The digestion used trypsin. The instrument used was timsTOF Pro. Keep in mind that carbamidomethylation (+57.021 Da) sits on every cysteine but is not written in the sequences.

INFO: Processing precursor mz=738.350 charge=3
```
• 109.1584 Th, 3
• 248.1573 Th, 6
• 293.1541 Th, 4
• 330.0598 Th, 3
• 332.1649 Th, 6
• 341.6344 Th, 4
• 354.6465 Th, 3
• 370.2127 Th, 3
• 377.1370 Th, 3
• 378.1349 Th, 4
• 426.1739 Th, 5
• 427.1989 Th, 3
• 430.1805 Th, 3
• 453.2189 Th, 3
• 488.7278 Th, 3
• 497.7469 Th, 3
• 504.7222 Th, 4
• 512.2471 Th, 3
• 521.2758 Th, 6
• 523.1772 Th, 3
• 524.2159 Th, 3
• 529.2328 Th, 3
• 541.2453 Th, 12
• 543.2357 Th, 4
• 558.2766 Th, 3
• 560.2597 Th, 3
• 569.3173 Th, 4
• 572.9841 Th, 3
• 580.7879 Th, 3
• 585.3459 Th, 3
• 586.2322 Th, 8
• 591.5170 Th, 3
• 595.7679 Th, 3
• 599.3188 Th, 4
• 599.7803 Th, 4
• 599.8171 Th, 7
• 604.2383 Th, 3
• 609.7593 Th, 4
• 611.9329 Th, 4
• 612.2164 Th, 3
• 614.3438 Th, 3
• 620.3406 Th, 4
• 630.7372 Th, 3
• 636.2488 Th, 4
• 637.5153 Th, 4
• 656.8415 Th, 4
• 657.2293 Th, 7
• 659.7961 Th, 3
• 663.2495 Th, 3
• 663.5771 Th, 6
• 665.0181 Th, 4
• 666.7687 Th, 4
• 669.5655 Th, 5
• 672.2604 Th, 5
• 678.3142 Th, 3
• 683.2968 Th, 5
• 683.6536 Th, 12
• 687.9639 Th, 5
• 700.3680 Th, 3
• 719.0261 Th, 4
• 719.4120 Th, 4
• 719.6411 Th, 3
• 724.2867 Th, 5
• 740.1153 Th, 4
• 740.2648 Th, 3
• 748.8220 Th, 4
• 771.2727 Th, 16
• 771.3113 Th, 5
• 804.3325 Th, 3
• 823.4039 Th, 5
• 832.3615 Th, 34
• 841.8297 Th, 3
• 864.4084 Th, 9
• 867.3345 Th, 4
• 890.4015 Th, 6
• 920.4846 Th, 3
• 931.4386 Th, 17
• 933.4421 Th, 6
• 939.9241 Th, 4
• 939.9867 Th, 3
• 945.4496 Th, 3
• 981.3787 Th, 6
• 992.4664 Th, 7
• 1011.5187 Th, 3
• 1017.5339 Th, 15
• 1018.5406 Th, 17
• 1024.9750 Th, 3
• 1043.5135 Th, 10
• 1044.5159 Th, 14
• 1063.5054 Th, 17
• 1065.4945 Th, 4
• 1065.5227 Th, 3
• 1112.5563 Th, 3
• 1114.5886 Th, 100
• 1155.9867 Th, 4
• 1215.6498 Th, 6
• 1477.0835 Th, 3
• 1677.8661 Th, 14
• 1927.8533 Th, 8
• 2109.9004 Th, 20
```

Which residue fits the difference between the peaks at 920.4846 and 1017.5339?
The residue matching the gap of 97.0493 is proline (P), residue mass 97.0528.

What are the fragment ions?
y2 +TK at 248.1573, y4 +CL at 521.2758, y5 +V at 620.3406, y6 +V at 719.4120, y8 +NS at 920.4846, y9 +P at 1017.5339, y10 +P at 1114.5886, y11 +T at 1215.6498, b5 at 657.2293, b6 +N at 771.2727, y11-H2O 2+ at 599.3188, y11-NH3 2+ at 599.8171, y12-NH3 2+ at 656.8415, y18-NH3 2+ at 1024.9750, b7-NH3 at 867.3345, b8-NH3 at 981.3787, y9 M+1 at 1018.5406

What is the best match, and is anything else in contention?
* FTM[Oxidation]M[Oxidation]NNLNTPPNSVVCLTK (prob. 99%)

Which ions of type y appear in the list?
y2, y4, y5, y6, y8, y9, y10 and y11.

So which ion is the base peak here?
m/z 1114.5886 = y10; the last 10 residues (PPNSVVCLTK), charge 1+.

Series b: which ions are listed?
b5 and b6.